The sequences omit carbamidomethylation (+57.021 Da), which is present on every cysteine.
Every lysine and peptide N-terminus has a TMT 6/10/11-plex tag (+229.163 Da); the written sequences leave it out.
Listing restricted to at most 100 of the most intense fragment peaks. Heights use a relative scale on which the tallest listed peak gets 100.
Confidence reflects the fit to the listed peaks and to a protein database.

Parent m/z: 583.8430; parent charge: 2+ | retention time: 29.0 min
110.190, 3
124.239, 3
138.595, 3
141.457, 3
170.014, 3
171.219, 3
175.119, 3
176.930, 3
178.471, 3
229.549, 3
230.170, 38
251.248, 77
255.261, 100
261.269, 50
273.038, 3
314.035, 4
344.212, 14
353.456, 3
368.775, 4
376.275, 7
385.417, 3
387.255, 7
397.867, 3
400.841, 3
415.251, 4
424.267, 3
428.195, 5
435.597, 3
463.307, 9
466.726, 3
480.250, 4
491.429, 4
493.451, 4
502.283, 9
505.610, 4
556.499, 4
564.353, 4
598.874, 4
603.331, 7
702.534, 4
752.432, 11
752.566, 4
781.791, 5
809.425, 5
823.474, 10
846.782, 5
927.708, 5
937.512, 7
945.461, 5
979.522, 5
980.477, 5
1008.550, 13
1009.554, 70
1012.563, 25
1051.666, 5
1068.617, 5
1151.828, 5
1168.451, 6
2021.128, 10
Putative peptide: NASTTSK [probable, 90%]
Modifications: only the fixed ones
Theoretical neutral mass: 1165.6708 Da
Bond coverage: 6 of 6
Observed mass: 1165.671 Da
Stretches of unproven order: none
Peak labels:
230.170	tag ion
344.212	b1
376.275	y1
387.255	a2
415.251	b2
463.307	y2
502.283	b3
564.353	y3
603.331	b4
752.432	y5
823.474	y6

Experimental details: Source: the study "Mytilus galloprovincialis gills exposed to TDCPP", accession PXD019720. The sample material stems from Mytilus galloprovincialis. Recorded for this sample: run type: fraction series; material: gills; mixed conditions: control, solvent control (acetone) and TDCPP 10 µg/L at 7 and 28 days; extract: high pH reversed-phase peptide fraction; fraction: fraction 4. Digestion enzyme: trypsin. Instrument: LTQ Orbitrap Elite.